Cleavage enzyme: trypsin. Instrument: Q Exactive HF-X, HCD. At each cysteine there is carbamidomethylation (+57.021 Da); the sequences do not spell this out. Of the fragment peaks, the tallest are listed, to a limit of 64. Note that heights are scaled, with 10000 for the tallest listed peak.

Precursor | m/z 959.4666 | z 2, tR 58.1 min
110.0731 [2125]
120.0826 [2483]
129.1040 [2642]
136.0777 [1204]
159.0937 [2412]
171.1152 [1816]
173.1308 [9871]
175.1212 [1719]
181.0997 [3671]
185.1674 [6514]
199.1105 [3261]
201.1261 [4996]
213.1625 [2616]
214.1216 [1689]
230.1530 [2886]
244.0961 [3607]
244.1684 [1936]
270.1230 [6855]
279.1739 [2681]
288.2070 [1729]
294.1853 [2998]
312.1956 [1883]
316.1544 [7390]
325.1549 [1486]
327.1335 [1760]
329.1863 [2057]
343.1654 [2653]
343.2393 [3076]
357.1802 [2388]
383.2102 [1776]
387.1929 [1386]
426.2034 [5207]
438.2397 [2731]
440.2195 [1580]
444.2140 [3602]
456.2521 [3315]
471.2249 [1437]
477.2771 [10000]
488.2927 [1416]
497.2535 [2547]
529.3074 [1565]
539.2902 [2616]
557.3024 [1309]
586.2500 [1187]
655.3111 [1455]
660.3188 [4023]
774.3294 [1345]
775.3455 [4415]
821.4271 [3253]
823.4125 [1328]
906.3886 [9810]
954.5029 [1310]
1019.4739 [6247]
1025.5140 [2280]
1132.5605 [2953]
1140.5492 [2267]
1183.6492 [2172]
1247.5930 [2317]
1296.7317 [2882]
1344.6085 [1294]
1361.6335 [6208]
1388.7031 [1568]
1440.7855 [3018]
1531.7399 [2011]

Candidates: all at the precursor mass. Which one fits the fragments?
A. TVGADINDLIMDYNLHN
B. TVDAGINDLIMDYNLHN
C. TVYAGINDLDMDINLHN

B
In terms of matched b and y ions, the counts are 14 for A, 16 for B and 4 for C.

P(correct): 99%
Peaks accounted for: 173.1308 is a2 | 906.3886 is y7 | 316.1544 is b3 | 270.1230 is y2 | 1019.4739 is y8 | 1361.6335 is y11 | 426.2034 is b5-H2O | 201.1261 is b2 | 775.3455 is y6 | 660.3188 is y5 | 244.0961 is internal DAG | 444.2140 is b5 | 456.2521 is internal INDL | 1132.5605 is y9 | 343.1654 is internal IND | 539.2902 is b6-H2O | 497.2535 is y4 | 357.1802 is internal DAGI | 1247.5930 is y10 | 110.0731 is immonium H | 1531.7399 is y13 | 171.1152 is internal GI | 383.2102 is y3 | 529.3074 is a6 | 387.1929 is b4 | 557.3024 is b6 | 1344.6085 is y11-NH3 | 136.0777 is immonium Y